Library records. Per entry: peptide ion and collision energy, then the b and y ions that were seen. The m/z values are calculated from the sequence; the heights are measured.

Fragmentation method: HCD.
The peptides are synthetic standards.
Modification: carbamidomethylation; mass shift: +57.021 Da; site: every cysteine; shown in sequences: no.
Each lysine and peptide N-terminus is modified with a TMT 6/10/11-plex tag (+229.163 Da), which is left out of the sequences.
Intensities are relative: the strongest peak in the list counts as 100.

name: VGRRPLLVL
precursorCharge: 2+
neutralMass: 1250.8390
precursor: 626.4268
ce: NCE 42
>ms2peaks
511.345; 100 b7++,
560.879; 75 b8++,
454.803; 71 b6++,
329.239; 58 b1,
231.170; 54 y2,
710.492; 50 y6,
349.735; 38 b4++,
542.361; 31 b3,
433.800; 23 y7++,
386.260; 19 b2,
923.615; 19 y8,
132.102; 17 y1,
554.391; 13 y5,
698.462; 13 b4,
866.593; 13 y7,
398.261; 12 b5++,
462.311; 10 y8++
END

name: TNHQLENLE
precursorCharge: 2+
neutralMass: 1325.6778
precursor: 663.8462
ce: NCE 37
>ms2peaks
355.693; 100 b4++,
582.320; 40 b3,
476.756; 34 b6++,
533.778; 32 b7++,
412.235; 30 b5++,
710.378; 18 b4,
445.261; 12 b2,
823.462; 6 b5,
261.145; 5 y2,
590.320; 5 b8++,
952.505; 4 b6,
148.060; 3 y1,
331.218; 2 b1,
1066.548; 2 b7
END

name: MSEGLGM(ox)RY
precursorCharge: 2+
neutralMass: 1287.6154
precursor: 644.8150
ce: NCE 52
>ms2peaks
634.307; 100 b4,
577.285; 62 b3,
361.211; 58 b1,
448.243; 42 b2,
338.182; 17 y2,
747.391; 15 b5,
804.412; 14 b6,
182.081; 7 y1
END

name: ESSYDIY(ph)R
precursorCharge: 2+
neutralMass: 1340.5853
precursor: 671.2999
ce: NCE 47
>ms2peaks
175.119; 100 y1,
531.233; 43 y3,
811.367; 39 b5,
359.213; 35 b1,
533.277; 30 b3,
446.245; 18 b2,
418.149; 16 y2,
696.340; 6 b4,
646.260; 4 y4,
983.387; 3 y7,
809.323; 2 y5,
896.355; 1 y6,
924.451; 1 b6
END

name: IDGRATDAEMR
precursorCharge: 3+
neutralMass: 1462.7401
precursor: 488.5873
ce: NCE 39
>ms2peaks
306.159; 100 y2,
175.119; 79 y1,
479.761; 72 b7++,
458.281; 67 b2,
506.239; 62 y4,
503.740; 30 y9++,
343.254; 25 b1,
515.303; 23 b3,
793.351; 22 y7,
621.266; 20 y5,
336.206; 16 b4++,
579.801; 16 b9++,
722.314; 16 y6,
435.202; 8 y3,
422.248; 4 b6++,
561.254; 3 y10++,
645.321; 3 b10++,
1158.595; 1 b9
END

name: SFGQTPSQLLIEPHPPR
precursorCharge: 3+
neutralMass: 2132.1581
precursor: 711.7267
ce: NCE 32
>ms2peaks
750.398; 100 b5,
603.336; 72 y5,
845.463; 58 y7,
369.224; 52 y3,
732.379; 46 y6,
958.547; 42 y8,
649.351; 38 b4,
1062.542; 27 b8,
1071.631; 19 y9,
302.172; 16 y5++,
1175.626; 14 b9,
934.483; 10 b7,
175.119; 8 y1,
366.693; 8 y6++,
521.292; 8 b3,
1288.710; 8 b10,
479.777; 6 y8++,
692.391; 6 y12++,
847.451; 6 b6,
464.271; 5 b2,
506.283; 5 y4,
1286.722; 5 y11,
1383.774; 5 y12,
1530.837; 5 b12,
253.645; 4 y4++,
272.172; 4 y2,
882.978; 4 b14++,
1199.690; 4 y10,
317.202; 3 b1,
423.235; 3 y7++,
536.319; 2 y9++,
1401.794; 2 b11
END

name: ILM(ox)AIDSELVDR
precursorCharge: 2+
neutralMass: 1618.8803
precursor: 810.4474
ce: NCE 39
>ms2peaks
175.119; 100 y1,
343.254; 88 b1,
718.373; 80 y6,
456.338; 36 b2,
502.298; 23 y4,
1017.521; 17 y9,
833.400; 10 y7,
946.484; 9 y8,
290.146; 8 y2,
1118.596; 7 b8,
603.374; 6 b3,
631.341; 6 y5,
902.522; 6 b6,
674.411; 5 b4,
389.214; 4 y3,
787.495; 4 b5
END

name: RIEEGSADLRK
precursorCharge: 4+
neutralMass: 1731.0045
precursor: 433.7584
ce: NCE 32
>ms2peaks
323.234; 100 y3++,
544.283; 86 b8++,
376.276; 6 y1,
486.769; 5 b7++,
451.251; 3 b6++,
488.293; 3 y7++,
379.224; 2 b4++,
552.814; 2 y8++,
407.735; 1 b5++
END

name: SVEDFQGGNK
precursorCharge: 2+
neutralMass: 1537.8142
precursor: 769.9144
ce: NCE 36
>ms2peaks
660.340; 100 b4,
879.489; 61 y6,
604.362; 47 y4,
317.202; 34 b1,
545.313; 26 b3,
416.271; 24 b2,
935.467; 24 b6,
376.276; 21 y1,
807.409; 21 b5,
994.516; 21 y7,
1123.558; 20 y8,
732.420; 18 y5,
547.340; 13 y3,
1222.627; 12 y9,
992.489; 11 b7,
490.319; 10 y2,
1163.553; 10 b9,
1049.510; 7 b8
END

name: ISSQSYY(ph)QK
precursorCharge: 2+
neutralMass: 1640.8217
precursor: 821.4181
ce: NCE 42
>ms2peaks
343.254; 100 b1,
376.276; 94 y1,
430.286; 58 b2,
504.334; 52 y2,
732.409; 49 b5,
645.377; 47 b4,
517.318; 37 b3,
747.364; 31 y3,
895.472; 20 b6,
997.459; 20 y5,
910.427; 10 y4,
1299.582; 10 y8,
1138.502; 8 b7,
1212.550; 5 y7
END

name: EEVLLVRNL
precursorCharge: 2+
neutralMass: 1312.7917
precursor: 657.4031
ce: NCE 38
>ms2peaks
700.408; 100 b4,
587.324; 65 b3,
813.492; 64 b5,
534.834; 56 b7++,
488.255; 52 b2,
359.213; 48 b1,
591.856; 21 b8++,
955.594; 18 y8,
826.551; 17 y7,
912.560; 17 b6,
246.145; 15 y2,
614.398; 15 y5,
402.246; 14 y3,
727.482; 14 y6,
501.314; 12 y4,
132.102; 2 y1
END

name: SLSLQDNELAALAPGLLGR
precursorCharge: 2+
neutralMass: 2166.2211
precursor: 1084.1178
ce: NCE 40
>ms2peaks
517.318; 100 b3,
612.383; 96 y6,
317.202; 89 b1,
1294.748; 86 y13,
873.488; 63 b6,
430.286; 61 b2,
1116.573; 53 b8,
1051.662; 41 y11,
630.402; 40 b4,
683.420; 37 y7,
938.578; 35 y10,
758.461; 34 b5,
175.119; 32 y1,
867.541; 31 y9,
1300.695; 27 b10,
1409.775; 27 y14,
1229.657; 26 b9,
1371.732; 23 b11,
1537.833; 23 y15,
796.504; 21 y8,
987.531; 21 b7,
1737.949; 17 y17,
1180.705; 16 y12,
232.140; 14 y2,
345.224; 12 y3,
1650.917; 12 y16,
1484.816; 9 b12,
458.309; 7 y4,
515.330; 7 y5,
1851.033; 7 y18,
1555.853; 6 b13,
1993.117; 5 b18,
526.335; 1 y11++
END